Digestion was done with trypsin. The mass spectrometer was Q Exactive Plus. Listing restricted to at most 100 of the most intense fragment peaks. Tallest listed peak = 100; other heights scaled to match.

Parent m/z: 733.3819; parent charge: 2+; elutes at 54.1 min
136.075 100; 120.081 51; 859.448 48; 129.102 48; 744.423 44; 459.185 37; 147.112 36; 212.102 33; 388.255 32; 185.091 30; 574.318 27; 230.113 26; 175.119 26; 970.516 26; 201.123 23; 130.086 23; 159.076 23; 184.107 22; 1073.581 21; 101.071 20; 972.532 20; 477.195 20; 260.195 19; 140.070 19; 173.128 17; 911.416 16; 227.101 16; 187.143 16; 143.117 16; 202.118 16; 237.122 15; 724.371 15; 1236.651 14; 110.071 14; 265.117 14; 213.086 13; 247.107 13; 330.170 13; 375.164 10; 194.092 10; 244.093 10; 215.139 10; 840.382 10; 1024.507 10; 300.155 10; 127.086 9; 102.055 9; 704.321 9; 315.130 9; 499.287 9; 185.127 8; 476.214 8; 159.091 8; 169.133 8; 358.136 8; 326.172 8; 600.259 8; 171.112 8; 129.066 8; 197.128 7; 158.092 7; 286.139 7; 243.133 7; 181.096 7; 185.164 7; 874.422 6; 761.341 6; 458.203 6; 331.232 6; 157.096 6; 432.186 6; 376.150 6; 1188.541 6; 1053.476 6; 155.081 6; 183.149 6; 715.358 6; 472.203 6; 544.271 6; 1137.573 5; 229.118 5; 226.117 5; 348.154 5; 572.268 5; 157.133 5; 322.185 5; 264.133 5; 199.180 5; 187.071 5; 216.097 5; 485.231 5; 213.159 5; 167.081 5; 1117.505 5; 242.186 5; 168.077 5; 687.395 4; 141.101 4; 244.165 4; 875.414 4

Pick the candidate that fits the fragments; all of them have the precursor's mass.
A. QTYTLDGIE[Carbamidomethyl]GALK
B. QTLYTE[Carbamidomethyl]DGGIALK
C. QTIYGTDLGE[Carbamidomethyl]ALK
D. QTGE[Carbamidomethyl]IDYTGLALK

A - QTYTLDGIE[Carbamidomethyl]GALK.

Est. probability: 90%
Fragment annotation:
imm Y 136.075
y8 859.448
y1-18 129.102
y7 744.423
y1 147.112
b2-18 212.102
y4 388.255
y5 574.318
b2 230.113
int LD-28 201.123
y1-17 130.086
y10 1073.581
a1 101.071
y9 972.532
b4-17 477.195
y2 260.195
int TL-28 187.143
int GI-28 143.117
a2 202.118
int TY-28 237.122
prec-18(2+) 724.371
y11 1236.651
int TY 265.117
b2-17 213.086
int TY-18 247.107
b3-18 375.164
int E[Carbamidomethyl]G 244.093
int TL 215.139
int IE[Carbamidomethyl] 300.155
b6-18 704.321
int E[Carbamidomethyl]GA 315.130
int AL 185.127
b4-18 476.214
int GI 171.112
int GA 129.066
int TL-18 197.128
int LDG 286.139
b8-18 874.422
b7-18 761.341
y3 331.232
b3-17 376.150
b11-18 1188.541
int DGIE[Carbamidomethyl] 472.203
int LD 229.118
int AL-28 157.133
int E[Carbamidomethyl]G-28 216.097
b10-18 1117.505
y2-18 242.186
y6 687.395
b8-17 875.414